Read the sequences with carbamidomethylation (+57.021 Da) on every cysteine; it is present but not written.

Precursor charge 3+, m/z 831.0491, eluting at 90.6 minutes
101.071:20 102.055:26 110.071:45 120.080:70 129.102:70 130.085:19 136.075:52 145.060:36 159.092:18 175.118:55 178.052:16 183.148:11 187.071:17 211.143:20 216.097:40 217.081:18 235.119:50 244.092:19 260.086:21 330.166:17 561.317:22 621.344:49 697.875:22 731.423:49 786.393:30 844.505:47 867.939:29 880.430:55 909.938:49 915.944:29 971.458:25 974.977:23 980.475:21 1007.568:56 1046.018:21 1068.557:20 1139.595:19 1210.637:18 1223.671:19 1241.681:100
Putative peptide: SGSGDEQAGMNSEPHYLGILCIR (confidence 90%)
Modified residues: only the fixed ones
Theoretical neutral mass: 2490.1268 Da
Precursor error: -0.5 ppm
Share of listed intensity explained: 56%
Bonds covered: 9 of 22
From protein: LHFPL tetraspan subfamily member 2 protein (Lhfpl2, Q8BGA2)
Location: 42-64
Protein's organism: Mus musculus
Assignments:
175.118	y1
561.317	y4
731.423	y6
844.505	y7
1007.568	y8
1241.681	y10
621.344	y10^2
880.430	y15^2
915.944	y16^2
145.060	b2
971.458	y17-NH3^2
217.081	SE internal
235.119	PH internal
260.086	SGD internal
101.071	immonium Q
102.055	immonium E
110.071	immonium H
136.075	immonium Y

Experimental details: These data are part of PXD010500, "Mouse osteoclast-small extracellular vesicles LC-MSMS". Material from Mus musculus was analysed. Sample conditions: strain: RAW264.7; material: small extracellular vesicles from maturing osteoclasts; treatment: RANKL 100 ng/mL and M-CSF 10 ng/mL; medium: alpha-MEM with 10% FBS; extract: 100,000 g pellet, tryptic digest. Digestion: trypsin. The peptides were measured on Q Exactive.